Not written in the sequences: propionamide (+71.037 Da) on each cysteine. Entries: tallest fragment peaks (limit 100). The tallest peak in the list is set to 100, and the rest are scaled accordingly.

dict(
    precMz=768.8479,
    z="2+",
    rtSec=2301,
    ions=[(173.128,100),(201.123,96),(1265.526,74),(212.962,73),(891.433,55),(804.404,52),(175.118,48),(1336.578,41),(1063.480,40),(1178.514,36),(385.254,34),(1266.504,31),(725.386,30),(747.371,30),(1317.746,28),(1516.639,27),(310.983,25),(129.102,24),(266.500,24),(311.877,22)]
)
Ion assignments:
175.118	y1
385.254	y3
747.371	y6
804.404	y7
891.433	y8
1063.480	y10
1178.514	y11
1265.526	y12
1336.578	y13
201.123	b2
173.128	a2
Match: SLASDGDSGTCSPLR (confident, 99%)
Modifications: only the fixed ones; Molecular formula: C60H101N19O26S; Monoisotopic mass: 1535.6886 Da; Mass error: -4.8 ppm; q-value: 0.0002; Species: Bos taurus

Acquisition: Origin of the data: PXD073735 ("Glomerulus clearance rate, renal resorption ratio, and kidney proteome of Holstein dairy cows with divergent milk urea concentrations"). The sample was taken from Bos taurus. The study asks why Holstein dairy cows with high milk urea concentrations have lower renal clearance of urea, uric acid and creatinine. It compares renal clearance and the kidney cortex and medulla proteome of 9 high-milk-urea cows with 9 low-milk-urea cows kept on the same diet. Conditions of this sample: strain: German Holstein; material: kidney cortex and medulla; medium: total mixed ration, 15% crude protein. Enzyme used for proteolysis: trypsin. Measurements were performed with Q Exactive HF as the instrument.